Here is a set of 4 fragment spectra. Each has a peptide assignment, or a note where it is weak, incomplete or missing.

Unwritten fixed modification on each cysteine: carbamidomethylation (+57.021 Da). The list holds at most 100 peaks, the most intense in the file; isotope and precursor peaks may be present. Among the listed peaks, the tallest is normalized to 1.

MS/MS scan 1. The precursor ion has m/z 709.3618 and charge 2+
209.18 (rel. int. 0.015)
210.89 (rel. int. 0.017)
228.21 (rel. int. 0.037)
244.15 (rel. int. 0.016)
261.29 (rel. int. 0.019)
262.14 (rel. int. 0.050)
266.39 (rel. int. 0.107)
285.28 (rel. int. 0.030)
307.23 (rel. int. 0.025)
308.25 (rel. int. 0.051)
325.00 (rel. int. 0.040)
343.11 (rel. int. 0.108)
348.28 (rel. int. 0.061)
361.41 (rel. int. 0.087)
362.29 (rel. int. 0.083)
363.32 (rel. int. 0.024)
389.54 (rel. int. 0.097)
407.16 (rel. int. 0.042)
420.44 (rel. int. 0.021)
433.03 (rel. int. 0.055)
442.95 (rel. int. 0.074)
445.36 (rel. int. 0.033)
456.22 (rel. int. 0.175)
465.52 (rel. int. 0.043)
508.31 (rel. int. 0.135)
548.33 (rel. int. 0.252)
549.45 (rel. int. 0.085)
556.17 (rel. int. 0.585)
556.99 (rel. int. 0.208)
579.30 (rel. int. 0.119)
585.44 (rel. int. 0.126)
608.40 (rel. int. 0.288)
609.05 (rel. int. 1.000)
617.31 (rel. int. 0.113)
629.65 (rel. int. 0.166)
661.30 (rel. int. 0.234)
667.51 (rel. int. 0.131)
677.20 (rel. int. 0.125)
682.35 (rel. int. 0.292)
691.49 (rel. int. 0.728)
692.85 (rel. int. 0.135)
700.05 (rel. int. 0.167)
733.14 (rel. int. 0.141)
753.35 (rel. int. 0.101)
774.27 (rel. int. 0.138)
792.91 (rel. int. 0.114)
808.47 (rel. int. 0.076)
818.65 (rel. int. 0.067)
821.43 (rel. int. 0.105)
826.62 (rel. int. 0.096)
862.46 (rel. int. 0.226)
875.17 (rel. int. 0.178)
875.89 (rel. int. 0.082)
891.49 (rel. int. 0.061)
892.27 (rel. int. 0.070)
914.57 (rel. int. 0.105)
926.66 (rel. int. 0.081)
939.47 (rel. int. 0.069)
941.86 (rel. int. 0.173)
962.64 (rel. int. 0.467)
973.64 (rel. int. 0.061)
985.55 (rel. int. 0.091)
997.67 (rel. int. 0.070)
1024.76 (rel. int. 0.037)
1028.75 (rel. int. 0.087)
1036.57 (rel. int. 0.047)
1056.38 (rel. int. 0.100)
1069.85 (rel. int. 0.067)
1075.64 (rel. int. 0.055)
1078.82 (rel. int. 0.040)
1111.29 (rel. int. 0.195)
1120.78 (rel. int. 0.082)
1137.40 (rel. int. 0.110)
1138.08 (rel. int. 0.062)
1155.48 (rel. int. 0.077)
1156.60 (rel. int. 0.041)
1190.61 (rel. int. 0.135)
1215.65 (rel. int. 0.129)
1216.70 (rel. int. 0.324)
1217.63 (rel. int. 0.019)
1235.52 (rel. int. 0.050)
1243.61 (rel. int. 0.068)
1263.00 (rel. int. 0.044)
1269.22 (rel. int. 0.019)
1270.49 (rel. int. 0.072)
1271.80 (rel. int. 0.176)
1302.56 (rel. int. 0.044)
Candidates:
* (ac)-GKDISTILDEER: 85%
Mods: acetylation on the N-terminus | Elemental formula: C59H100N16O24 | Calculated monoisotopic mass: 1416.7096 Da | Order taken from the database: G1-K2, S5-T6
Matched peaks:
- y3, 433.03
- y4, 548.33
- y5, 661.30
- y6, 774.27
- y8, 962.64
- y9, 1075.64
- y10, 1190.61
- b2, 228.21
- b3, 343.11
- b4, 456.22
- b9, 985.55
- b11, 1243.61
- b3-H2O, 325.00
- a11, 1215.65
- y4 M+1, 549.45

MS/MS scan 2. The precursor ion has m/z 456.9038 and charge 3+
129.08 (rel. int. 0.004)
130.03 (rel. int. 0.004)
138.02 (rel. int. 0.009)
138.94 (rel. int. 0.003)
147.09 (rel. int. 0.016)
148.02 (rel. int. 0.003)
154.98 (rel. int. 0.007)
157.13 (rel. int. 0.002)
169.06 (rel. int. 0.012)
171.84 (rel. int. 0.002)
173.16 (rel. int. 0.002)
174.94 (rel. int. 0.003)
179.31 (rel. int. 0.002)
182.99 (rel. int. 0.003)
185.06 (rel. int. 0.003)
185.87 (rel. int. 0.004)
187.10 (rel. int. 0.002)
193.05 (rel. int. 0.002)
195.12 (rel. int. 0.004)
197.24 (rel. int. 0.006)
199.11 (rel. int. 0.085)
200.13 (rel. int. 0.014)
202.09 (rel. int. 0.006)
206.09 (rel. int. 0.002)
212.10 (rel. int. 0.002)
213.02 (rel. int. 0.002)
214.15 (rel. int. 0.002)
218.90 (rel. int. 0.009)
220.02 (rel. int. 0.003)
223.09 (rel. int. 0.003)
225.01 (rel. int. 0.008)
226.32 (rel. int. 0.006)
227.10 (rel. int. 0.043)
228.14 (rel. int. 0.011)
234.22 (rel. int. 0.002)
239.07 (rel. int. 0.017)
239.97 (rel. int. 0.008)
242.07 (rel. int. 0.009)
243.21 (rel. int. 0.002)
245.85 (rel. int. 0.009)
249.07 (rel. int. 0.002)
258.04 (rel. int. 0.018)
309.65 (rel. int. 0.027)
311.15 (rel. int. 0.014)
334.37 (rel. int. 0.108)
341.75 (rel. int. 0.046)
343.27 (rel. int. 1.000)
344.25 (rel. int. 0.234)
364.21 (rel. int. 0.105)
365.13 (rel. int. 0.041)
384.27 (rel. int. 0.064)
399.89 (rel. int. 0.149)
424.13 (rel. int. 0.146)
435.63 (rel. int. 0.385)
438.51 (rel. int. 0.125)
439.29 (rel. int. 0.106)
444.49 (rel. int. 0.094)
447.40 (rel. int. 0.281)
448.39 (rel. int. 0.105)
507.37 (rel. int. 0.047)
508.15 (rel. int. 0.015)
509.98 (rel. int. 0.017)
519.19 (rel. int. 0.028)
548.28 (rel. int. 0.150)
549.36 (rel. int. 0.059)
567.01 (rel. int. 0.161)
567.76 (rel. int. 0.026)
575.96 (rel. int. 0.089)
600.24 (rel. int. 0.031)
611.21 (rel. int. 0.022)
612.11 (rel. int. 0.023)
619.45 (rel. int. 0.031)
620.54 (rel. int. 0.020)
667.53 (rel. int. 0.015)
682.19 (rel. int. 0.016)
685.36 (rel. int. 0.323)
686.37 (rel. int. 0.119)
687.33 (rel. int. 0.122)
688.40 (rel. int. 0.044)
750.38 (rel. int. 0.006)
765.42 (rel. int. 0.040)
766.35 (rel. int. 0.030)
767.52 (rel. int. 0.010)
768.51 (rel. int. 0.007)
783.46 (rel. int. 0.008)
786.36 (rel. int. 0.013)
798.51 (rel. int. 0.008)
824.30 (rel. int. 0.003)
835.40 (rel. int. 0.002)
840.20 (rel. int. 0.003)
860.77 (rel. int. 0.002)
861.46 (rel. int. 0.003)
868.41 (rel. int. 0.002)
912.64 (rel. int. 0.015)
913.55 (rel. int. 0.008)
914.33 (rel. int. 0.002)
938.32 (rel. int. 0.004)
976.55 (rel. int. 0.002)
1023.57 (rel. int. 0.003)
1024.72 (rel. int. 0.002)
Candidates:
* QESVGVFACKNK selected as M+2: 30%
* AM(ox)HTPKPAVSGEK: 25%
Matched peaks (first sequence):
- y6^2, 384.27
- y9^3, 341.75
- b6, 600.24

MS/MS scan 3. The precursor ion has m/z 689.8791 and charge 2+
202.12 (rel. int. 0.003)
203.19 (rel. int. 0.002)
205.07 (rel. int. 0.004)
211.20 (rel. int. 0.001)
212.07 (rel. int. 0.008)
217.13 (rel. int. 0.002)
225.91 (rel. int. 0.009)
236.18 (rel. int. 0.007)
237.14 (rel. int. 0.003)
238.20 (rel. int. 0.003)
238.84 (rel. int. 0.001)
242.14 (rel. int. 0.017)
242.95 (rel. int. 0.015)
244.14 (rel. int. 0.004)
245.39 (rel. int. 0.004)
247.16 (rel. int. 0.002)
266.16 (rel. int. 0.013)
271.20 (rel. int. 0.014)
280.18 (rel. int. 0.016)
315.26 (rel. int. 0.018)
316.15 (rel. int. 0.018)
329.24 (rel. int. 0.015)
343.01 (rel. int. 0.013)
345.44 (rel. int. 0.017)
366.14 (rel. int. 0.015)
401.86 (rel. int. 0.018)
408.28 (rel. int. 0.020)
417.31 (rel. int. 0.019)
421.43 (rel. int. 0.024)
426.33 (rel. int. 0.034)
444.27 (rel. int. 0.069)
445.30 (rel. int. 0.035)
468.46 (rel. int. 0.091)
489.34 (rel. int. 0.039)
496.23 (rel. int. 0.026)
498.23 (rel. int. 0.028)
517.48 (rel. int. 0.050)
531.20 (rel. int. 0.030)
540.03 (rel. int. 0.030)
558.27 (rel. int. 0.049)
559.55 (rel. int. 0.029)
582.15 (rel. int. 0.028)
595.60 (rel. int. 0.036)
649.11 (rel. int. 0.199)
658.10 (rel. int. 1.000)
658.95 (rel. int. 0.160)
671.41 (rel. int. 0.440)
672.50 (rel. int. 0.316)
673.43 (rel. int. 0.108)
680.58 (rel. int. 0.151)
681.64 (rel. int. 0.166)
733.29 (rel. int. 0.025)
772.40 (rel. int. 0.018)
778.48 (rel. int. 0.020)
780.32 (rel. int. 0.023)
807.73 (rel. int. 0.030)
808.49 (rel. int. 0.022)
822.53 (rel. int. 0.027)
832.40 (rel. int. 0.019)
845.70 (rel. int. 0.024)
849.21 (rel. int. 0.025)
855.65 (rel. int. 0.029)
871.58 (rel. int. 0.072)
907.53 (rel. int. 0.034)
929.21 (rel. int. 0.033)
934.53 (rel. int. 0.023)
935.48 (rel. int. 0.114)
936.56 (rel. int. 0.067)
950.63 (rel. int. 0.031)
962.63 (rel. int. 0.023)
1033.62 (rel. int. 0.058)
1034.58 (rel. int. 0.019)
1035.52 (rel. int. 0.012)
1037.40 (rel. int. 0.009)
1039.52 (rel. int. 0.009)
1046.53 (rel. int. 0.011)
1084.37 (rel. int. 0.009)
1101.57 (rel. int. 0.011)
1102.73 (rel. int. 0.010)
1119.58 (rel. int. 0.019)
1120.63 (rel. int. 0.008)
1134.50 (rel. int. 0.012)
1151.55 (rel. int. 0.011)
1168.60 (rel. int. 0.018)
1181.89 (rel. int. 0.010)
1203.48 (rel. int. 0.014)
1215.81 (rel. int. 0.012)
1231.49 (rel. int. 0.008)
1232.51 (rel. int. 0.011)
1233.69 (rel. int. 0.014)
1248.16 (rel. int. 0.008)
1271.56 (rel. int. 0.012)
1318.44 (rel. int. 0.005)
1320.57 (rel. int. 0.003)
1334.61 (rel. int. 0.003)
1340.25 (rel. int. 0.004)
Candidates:
* (ac)-RM(ox)PPPANLPSLK: 85%
Mods: acetylation on the N-terminus and oxidation on M2 | Elemental formula: C61H103N17O17S | Calculated monoisotopic mass: 1377.7439 Da | Order taken from the database: R1-M2, P3-A6, N7-L8, P9-K12
Matched peaks:
- y4, 444.27
- y6, 671.41
- y10, 1033.62
- y10^2, 517.48
- b8, 935.48
- b8^2, 468.46
- a8, 907.53
- precursor-H2O^2, 680.58
- precursor-NH3^2, 681.64
- y10 M+1, 1034.58

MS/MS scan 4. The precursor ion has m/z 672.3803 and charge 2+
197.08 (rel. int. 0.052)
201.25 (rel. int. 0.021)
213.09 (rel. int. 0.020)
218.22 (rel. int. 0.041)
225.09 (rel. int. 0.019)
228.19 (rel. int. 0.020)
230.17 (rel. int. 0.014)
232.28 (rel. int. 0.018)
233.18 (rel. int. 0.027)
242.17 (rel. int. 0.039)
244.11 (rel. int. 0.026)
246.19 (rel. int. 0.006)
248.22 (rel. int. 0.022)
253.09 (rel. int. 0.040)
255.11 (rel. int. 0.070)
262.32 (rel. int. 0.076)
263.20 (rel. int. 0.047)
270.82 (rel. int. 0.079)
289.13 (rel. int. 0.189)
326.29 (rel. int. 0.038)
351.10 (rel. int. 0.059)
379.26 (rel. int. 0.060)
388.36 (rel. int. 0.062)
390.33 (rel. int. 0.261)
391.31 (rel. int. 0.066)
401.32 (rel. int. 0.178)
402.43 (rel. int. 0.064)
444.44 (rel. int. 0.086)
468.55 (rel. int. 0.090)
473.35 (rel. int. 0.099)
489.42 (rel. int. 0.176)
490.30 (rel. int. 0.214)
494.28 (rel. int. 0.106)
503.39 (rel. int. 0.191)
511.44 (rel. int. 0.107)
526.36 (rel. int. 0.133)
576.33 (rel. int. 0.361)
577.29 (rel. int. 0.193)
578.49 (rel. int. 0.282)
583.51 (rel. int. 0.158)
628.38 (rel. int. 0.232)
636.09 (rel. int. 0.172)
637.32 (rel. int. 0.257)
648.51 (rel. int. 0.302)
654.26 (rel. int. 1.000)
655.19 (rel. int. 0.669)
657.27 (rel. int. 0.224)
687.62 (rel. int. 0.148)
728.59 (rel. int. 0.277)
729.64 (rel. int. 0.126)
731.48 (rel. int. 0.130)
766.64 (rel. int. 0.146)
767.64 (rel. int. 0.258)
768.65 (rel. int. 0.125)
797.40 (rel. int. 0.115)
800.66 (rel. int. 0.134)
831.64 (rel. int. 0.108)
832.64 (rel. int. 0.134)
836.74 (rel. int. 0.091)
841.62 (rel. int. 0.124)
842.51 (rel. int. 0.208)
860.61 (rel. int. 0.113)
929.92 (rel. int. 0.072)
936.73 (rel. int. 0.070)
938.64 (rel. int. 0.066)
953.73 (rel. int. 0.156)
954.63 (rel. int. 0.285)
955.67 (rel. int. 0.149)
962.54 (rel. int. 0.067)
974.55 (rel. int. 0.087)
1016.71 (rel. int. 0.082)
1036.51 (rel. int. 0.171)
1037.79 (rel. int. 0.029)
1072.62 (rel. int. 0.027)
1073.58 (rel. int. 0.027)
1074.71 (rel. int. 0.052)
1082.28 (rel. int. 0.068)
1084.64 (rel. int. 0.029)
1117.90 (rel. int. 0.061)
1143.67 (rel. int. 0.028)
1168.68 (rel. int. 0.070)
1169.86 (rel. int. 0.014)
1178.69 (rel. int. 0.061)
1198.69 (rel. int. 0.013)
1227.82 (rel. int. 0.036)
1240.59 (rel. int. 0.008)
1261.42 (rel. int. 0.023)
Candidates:
* (ac)-ALTSEIALLQSR: 90%
Mods: acetylation on the N-terminus | Elemental formula: C58H102N16O20 | Calculated monoisotopic mass: 1342.7456 Da | Order taken from the database: A1-L2, S4-E5, S11-R12
Matched peaks:
- y2, 262.32
- y3, 390.33
- y4, 503.39
- y6, 687.62
- y7, 800.66
- y9, 1016.71
- y10, 1117.90
- b6, 657.27
- b7, 728.59
- b8, 841.62
- b9, 954.63
- b5-H2O, 526.36
- b9-H2O, 936.73
- y3 M+1, 391.31
- b7 M+1, 729.64
- b9 M+1, 955.67

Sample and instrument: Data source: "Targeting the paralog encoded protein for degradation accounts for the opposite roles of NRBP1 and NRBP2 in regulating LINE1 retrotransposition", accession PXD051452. Sample: Homo sapiens. CHAPS lysis, anti-NRBP1/2 or IgG immunoprecipitation on Protein G Dynabeads, 4–12% Bis-Tris gel, in-gel trypsin digestion; nanoLC C18 on LTQ Orbitrap XL (TOP5) or Orbitrap Elite (TOP25), data-dependent acquisition. Protease used: trypsin. Fragment masses are of low resolution, good to about 0.5 m/z.